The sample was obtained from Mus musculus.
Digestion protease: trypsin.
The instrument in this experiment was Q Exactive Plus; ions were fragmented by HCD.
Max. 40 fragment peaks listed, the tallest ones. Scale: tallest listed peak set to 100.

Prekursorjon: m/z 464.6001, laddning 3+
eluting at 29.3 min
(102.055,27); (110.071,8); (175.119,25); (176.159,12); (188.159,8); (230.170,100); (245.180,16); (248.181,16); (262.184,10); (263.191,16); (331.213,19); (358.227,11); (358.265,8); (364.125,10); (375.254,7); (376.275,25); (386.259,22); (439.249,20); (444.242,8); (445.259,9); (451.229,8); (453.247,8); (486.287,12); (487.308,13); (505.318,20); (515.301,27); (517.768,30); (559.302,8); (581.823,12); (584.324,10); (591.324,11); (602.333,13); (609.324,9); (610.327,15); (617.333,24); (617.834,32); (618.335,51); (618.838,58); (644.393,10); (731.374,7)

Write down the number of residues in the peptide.
Residue count: 8.

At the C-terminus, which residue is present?
Lysine [K].

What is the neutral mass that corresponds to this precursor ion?
Result 1390.778 Da; calc: (m/z − 1.00728) × 3.

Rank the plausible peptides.
(tmt)-GVESEREK(tmt)
ID confidence: 99%

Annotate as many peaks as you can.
[(102.06, "imm E"), (230.17, "whole tag"), (331.21, "y3++"), (358.27, "a2"), (376.28, "y1"), (386.26, "b2"), (439.25, "y5++"), (444.24, "b6++"), (487.31, "a3"), (505.32, "y2"), (515.30, "b3"), (584.32, "b4-H2O"), (602.33, "b4"), (644.39, "y3-NH3"), (731.37, "b5")]